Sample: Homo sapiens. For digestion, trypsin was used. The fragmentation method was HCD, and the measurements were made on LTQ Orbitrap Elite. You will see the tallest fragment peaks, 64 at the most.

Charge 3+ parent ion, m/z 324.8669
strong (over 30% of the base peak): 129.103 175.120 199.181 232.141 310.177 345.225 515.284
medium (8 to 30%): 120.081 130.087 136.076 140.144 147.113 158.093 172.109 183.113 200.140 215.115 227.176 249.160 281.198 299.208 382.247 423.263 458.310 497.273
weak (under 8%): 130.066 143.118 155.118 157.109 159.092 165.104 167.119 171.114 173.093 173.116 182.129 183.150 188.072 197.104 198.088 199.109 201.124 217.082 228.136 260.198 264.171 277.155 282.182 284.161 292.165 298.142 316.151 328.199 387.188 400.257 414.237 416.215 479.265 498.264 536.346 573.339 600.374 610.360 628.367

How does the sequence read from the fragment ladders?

The precursor at m/z 324.8669 with charge 3+ has a neutral mass of 971.579 Da.

y series read C-terminus first; origin at water plus a proton (19.018):
y1 175.120: +156.102 = R
y2 232.141: +57.021 = G
y3 345.225: +113.084 = L/I
y4 458.310: +113.085 = L/I
y5 573.339: +115.029 = D
Last y ion to MH+: 399.25 = residues not identified by this step

Here is the b series, read from the N-terminus and starting from a proton (1.007):
b2 200.140: +199.133 = a gap, perhaps A + K
b3 299.208: +99.068 = V
b4 400.257: +101.049 = T
b5 515.284: +115.027 = D
b6 628.367: +113.083 = L/I
From the last b ion up to MH+ less water: 326.21 = residues not identified by this step

What the steps support is {199.133}VTDLLGR; they leave the rest open. Any L could be I.

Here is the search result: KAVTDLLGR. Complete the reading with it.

The gap of 199.133 is KA, calculated 199.132.
Total: 971.576 Da calculated, 971.579 Da from the precursor.

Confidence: firm
Marked peaks:
ion	m/z
internal AV-28	143.118
y1-18	157.109
y1-17	158.093
internal AV	171.114
y3(2+)	173.116
y1	175.120
b2-18	182.129
b2-17	183.113
internal LL-28	199.181
b2	200.140
internal VT	201.124
y2-17	215.115
internal TD	217.082
internal LL	227.176
y2	232.141
b3-18	281.198
b3-17	282.182
internal VTD-18	298.142
b3	299.208
internal VTD	316.151
y3-17	328.199
y3	345.225
b4-18	382.247
internal AVTD	387.188
b4	400.257
y8-17(2+)	414.237
y4	458.310
b5-18	497.273
b5	515.284
y5	573.339
a6	600.374
b6-18	610.360
b6	628.367